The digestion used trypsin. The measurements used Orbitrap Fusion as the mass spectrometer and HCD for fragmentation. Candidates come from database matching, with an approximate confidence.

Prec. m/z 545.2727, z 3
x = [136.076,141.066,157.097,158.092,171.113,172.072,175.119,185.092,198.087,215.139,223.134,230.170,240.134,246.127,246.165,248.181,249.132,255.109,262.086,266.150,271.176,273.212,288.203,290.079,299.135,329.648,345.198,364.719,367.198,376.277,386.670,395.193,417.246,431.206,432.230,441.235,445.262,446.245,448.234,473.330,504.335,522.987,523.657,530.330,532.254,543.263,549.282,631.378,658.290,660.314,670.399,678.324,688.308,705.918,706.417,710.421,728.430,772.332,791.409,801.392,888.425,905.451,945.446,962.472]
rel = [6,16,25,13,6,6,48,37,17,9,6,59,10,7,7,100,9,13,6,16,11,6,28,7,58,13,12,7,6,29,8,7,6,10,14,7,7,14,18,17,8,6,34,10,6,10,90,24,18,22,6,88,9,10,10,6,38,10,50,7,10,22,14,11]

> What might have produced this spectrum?
(+229.16)-DM(+15.99)NDNAPTIEIR (0.99)

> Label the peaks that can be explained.
230.170 cleaved tag; 175.119 y1; 728.430 y6; 288.203 y2; 631.378 y5; 158.092 y1-NH3; 345.198 b1; 271.176 y2-NH3; 530.330 y4; 364.719 y6 2+; 417.246 y3; 710.421 y6-H2O